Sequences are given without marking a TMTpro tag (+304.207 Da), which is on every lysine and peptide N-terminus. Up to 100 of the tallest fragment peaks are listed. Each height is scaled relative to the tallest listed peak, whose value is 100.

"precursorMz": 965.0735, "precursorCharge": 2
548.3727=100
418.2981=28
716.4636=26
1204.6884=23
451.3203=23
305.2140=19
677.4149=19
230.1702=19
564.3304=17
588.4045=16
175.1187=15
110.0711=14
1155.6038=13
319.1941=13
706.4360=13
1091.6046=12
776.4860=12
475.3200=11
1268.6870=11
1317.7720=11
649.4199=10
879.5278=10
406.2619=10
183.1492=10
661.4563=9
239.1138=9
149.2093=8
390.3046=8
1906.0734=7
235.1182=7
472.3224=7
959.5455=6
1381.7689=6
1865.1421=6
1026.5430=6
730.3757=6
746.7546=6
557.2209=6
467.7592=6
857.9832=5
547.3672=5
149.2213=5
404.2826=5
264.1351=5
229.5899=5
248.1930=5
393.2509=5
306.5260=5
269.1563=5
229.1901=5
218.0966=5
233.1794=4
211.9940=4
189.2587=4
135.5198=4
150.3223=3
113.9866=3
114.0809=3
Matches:
- LGLQYM(ox)ELIPK: 99%
Calculated mass: 1928.1302 Da
Bond coverage: 9 of 10
Protein match: LIM and cysteine-rich domains protein 1 (Lmcd1, Q8VEE1)
Location: 129-139
Organism: Mus musculus
Residues the ladder does not order: M6-E7
Peak annotations:
m/z 305.2140: tag ion
m/z 390.3046: a1
m/z 418.2981: b1
m/z 451.3203: y1
m/z 475.3200: b2
m/z 548.3727: y2
m/z 588.4045: b3
m/z 661.4563: y3
m/z 716.4636: b4
m/z 879.5278: b5
m/z 1091.6046: b7-CH4SO
m/z 1155.6038: b7
m/z 1204.6884: b8-CH4SO
m/z 1268.6870: b8
m/z 1317.7720: b9-CH4SO
m/z 1381.7689: b9

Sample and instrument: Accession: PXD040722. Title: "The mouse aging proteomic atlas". Source organism: Mus musculus. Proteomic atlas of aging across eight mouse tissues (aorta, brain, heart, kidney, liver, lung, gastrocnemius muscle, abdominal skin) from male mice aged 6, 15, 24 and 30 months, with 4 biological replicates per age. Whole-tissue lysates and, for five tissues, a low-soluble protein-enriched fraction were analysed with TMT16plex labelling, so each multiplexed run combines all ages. Recorded for this sample: strain: C57BL/6J; genotype: wild type; mixed in run: ages 6, 15, 24 and 30 months. Digested with trypsin. Data were collected on Orbitrap Fusion Lumos.